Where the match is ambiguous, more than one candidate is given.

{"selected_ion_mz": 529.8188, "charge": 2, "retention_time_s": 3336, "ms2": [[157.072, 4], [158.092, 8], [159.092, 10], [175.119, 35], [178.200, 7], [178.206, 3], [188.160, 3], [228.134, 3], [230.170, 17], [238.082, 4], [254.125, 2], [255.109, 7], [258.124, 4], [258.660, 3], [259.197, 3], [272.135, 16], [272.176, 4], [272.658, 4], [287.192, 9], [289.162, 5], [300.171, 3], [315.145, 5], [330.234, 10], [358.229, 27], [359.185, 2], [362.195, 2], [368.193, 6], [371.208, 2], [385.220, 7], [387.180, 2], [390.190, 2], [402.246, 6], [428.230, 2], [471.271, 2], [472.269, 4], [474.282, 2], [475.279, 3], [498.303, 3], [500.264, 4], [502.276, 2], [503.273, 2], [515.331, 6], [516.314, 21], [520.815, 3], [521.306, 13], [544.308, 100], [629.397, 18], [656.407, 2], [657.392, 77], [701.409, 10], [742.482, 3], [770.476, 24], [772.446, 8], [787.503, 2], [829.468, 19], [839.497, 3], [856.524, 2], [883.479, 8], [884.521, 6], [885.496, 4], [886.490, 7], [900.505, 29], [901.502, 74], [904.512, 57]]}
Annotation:
- 175.119: y1 +R
- 289.162: y2 +N
- 402.246: y3 +L
- 515.331: y4 +I
- 701.409: y5 +W
- 772.446: y6 +A
- 287.192: b1 +[TMT6plex]-G
- 358.229: b2 +A
- 544.308: b3 +W
- 657.392: b4 +I
- 770.476: b5 +L
- 884.521: b6 +N
- 158.092: y1-NH3
- 272.135: y2-NH3
- 385.220: y3-NH3
- 498.303: y4-NH3
- 259.197: a1
- 330.234: a2
- 516.314: a3
- 629.397: a4
- 742.482: a5
- 856.524: a6
- 520.815: precursor-H2O(2+)
- 521.306: precursor-NH3(2+)
- 228.134: internal-LN
- 258.124: internal-AW
- 272.176: internal-WI-CO
- 300.171: internal-WI
- 371.208: internal-AWI
- 159.092: imm(W)
- 230.170: whole tag
Best hit: [TMT6plex]-GAWILNR
Conf.: 99%
Modified residues: a TMT 6/10/11-plex tag on the N-terminus; Chemical formula: C46[13C]4H80N13[15N]O11; Precursor mass error: -0.5 ppm; Matched intensity: 62%; Backbone bonds with an ion: 6 of 6; Taxon: Mus musculus; Measured neutral mass: 1057.623 Da

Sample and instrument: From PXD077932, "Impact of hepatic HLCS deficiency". Sample from Mus musculus. Conditions of this sample: run type: fraction series; material: liver; genotype: Hlcs floxed; time: 24 h fasted; tmt mix: eGFP-injected control and iCre-injected Hlcs liver knockout; fraction: 10. The digestion used trypsin. Mass spectrometer: Orbitrap Fusion Lumos. Fragmentation method: HCD.